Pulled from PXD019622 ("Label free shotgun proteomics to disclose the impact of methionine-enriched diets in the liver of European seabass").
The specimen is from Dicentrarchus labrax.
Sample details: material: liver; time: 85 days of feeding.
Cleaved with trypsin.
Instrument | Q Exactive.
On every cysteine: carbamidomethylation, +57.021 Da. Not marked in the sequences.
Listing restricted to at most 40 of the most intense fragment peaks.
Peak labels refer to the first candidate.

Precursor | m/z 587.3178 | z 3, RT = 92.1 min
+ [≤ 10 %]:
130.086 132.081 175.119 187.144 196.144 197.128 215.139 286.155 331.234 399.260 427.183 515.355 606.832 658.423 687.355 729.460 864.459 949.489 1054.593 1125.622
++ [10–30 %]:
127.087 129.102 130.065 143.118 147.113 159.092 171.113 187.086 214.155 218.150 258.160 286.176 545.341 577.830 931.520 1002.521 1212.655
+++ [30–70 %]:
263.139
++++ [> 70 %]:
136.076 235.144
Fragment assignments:
m/z 147.113: y1
m/z 218.150: y2
m/z 331.234: y3
m/z 515.355: y5
m/z 1054.593: y10
m/z 1125.622: y11
m/z 1212.655: y12
m/z 606.832: y12^2
m/z 263.139: b2
m/z 129.102: y1-H2O
m/z 130.086: y1-NH3
m/z 235.144: a2
m/z 143.118: VA-CO internal
m/z 171.113: VA internal
m/z 258.160: VW-CO internal
m/z 286.155: VW internal
m/z 136.076: imm. Y
m/z 159.092: imm. W
Top candidate: YVVWSADTSHVALLAK (confidence 99%)
Calculated monoisotopic mass: 1758.9305 Da
Protein: Coatomer subunit alpha (copa, A0A8C4DT67)
Protein's organism: Dicentrarchus labrax
Precursor neutral mass: 1758.932 Da